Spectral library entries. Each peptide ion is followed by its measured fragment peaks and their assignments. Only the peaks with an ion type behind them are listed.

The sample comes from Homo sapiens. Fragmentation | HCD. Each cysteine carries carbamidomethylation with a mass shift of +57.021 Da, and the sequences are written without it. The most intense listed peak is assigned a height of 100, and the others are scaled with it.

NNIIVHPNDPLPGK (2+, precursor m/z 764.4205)
- 110.0722; 6.91 <H immonium>
- 129.1030; 14.15 <y1-H2O>
- 130.0871; 6.24 <y1-NH3>
- 147.1136; 11.08 <y1>
- 155.0825; 2.57 <PG internal>
- 186.1247; 7.31 <y2-H2O>
- 204.1354; 18.09 <y2>
- 211.0838; 1.92 <b2-H2O>
- 212.0677; 10.83 <b2-NH3>
- 229.0943; 33.59 <b2>
- 235.1207; 3.88 <HP internal>
- 237.1356; 5.37 <VH internal>
- 283.1775; 10.56 <y3-H2O>
- 301.1885; 100.00 <y3>
- 314.1840; 4.28 <a3>
- 324.1667; 2.18 <b3-H2O>
- 325.1518; 5.49 <b3-NH3>
- 327.1311; 11.77 <PND internal>
- 341.2197; 2.55 <NII internal>
- 342.1789; 45.29 <b3>
- 350.2208; 3.72 <IVH internal>
- 414.2753; 2.49 <y4>
- 438.2343; 4.21 <b4-NH3>
- 455.2634; 14.03 <b4>
- 464.1908; 9.97 <HPND internal>
- 511.3267; 30.64 <y5>
- 537.2727; 7.90 <PNDPL internal>
- 554.3320; 7.58 <b5>
- 626.3575; 2.19 <y6>
- 663.3978; 6.37 <a6>
- 691.3918; 18.26 <b6>
- 740.3951; 4.02 <y7>
- 837.4507; 23.25 <y8>
- 956.5001; 7.42 <y9-H2O>
- 974.5082; 7.10 <y9>
- 1000.4890; 3.98 <b9-NH3>
- 1017.5162; 18.14 <b9>
- 1073.5765; 8.23 <y10>
- 1186.6631; 6.15 <y11>
- 1199.6570; 4.95 <a11>
- 1210.6300; 2.26 <b11-NH3>
- 1227.6547; 11.54 <b11>
Match confidence: 99%